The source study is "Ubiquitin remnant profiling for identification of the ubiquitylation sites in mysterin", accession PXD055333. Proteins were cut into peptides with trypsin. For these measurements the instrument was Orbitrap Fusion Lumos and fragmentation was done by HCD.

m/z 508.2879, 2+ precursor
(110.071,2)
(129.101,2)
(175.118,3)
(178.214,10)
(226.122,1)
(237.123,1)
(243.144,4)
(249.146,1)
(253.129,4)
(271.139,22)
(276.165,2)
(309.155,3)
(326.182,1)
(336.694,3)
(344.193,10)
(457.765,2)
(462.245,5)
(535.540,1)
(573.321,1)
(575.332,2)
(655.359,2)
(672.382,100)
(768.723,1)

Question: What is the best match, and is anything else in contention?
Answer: TK(+114.04)PIWTR (prob. 0.99)

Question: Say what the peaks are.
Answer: 175.118 = y1 | 276.165 = y2 | 326.182 = b2-H2O | 336.694 = y5++ | 344.193 = b2 | 457.765 = y6++ | 462.245 = y3 | 575.332 = y4 | 655.359 = y5-NH3 | 672.382 = y5

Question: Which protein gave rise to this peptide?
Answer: Heat shock protein HSP 90-alpha A2 (HSP90AA2P, Q14568), residues 292 to 298; number of other genes with the same peptide: 5.

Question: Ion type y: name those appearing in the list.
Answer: y1, y2, y3, y4, y5 and y6.

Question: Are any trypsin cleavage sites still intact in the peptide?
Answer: No missed sites.